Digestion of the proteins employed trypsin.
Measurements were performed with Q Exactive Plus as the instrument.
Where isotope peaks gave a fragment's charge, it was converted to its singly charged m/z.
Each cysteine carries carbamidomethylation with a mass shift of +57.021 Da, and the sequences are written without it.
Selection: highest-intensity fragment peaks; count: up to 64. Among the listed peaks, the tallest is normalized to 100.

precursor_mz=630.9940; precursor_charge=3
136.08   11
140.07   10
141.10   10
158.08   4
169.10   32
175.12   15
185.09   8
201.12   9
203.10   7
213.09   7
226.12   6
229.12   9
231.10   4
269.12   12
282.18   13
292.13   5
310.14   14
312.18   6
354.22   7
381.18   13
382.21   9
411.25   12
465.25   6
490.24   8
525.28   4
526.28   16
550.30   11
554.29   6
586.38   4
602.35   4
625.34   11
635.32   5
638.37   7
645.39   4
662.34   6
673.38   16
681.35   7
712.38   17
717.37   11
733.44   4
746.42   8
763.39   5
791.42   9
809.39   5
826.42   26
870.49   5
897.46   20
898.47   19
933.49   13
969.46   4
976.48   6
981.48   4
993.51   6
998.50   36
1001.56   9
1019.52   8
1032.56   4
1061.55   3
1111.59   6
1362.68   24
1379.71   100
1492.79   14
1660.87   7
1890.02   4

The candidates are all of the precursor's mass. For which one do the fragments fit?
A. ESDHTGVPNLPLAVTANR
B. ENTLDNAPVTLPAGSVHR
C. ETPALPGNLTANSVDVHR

Option: C; peptide: ETPALPGNLTANSVDVHR.

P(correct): 99%
Ion assignments:
mz,ion
175.12,y_1
312.18,y_2
411.25,y_3
526.28,y_4
625.34,y_5
712.38,y_6
826.42,y_7
897.46,y_8
998.50,y_9
1111.59,y_10
1379.71,y_13
1492.79,y_14
1660.87,y_16
554.29,y_16(3+)
231.10,b_2
809.39,y_7-17
981.48,y_9-17
1362.68,y_13-17
681.35,y_13-18(2+)
213.09,b_2-18
310.14,b_3-18
381.18,b_4-18
203.10,a_2
141.10,int(PA-28)
169.10,int(PA)
269.12,int(PGN)
282.18,int(PAL)
382.21,int(LPGN)
550.30,int(PALPGN)